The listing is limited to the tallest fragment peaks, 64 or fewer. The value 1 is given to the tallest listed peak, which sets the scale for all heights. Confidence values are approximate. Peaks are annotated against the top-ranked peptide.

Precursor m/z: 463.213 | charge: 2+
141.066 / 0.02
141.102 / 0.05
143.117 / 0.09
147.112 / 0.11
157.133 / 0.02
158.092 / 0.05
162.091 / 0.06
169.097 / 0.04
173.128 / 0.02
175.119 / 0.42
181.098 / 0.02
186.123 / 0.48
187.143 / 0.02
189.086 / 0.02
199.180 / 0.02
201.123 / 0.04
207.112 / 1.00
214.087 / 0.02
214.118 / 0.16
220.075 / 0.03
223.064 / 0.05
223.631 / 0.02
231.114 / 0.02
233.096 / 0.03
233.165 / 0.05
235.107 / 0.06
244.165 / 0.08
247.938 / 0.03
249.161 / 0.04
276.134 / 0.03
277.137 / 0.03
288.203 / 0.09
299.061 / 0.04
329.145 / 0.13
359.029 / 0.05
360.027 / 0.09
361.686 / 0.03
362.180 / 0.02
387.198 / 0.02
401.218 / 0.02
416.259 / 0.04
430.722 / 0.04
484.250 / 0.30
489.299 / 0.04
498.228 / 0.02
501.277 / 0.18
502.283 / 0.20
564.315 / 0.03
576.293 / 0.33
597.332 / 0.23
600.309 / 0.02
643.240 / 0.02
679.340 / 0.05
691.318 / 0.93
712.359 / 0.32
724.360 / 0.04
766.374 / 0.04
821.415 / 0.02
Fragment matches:
a2+	207.112
y5+	691.318
y1+	175.119
y4+	576.293
y2+	288.203
b2+	235.107
y1-NH3+	158.092
y3+	416.259
Putative peptide: SFDC(+57.02)QLR
Confidence: very likely
Close rivals: none
Elemental formula: C38H60N12O13S
Intensity explained: 45%
From protein: WD repeat-containing protein 89 (CELE_T18D3.1, Q22540)
Taxon: Caenorhabditis elegans
Order taken from the database: S1-F2

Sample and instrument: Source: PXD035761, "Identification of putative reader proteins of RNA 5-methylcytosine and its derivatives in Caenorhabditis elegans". The sample derives from Caenorhabditis elegans. Sample details: material: whole worm lysate, RNA bait pulldown; time: gravid adult; medium: NGM plates with E. coli HB101. Protease used: trypsin. Instrument: Q Exactive. Fragment m/z values are singly charged equivalents where a charge could be assigned, and as recorded otherwise.